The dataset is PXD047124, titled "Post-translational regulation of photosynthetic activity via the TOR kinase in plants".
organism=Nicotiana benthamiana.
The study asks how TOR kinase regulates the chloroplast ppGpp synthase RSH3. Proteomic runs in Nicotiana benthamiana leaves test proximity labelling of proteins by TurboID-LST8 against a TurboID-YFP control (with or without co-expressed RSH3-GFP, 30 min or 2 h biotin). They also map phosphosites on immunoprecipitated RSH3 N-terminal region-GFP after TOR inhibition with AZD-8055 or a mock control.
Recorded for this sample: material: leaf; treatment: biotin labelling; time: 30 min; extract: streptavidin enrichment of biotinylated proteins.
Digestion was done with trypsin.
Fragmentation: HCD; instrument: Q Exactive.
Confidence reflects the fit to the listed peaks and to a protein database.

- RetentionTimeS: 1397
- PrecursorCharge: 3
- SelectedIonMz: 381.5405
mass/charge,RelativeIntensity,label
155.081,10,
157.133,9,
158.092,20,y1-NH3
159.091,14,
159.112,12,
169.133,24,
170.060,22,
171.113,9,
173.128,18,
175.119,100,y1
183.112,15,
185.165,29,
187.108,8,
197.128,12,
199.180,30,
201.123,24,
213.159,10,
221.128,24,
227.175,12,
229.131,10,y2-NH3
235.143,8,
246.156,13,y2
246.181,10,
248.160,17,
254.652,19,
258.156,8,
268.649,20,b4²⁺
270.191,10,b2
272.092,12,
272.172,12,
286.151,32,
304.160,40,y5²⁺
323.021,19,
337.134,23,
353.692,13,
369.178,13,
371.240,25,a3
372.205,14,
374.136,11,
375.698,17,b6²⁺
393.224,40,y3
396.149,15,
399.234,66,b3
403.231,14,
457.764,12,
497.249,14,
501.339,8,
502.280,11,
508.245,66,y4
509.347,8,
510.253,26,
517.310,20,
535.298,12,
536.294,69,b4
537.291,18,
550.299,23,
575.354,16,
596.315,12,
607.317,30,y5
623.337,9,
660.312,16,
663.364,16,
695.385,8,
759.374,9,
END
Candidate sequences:
#1 RLEHVDFAR: almost certain
PTMs: none | Molecular formula: C50H79N17O14 | Monoisotopic mass: 1141.5992 Da | Mass error: +0.4 ppm | Matched intensity: 41% | Protein: monodehydroascorbate reductase (NADH) (LOC104218023, A0A1U7VK36) | Position in protein: 310-318 | Neutral mass: 1141.600 Da | Stretches of unproven order: R1-L2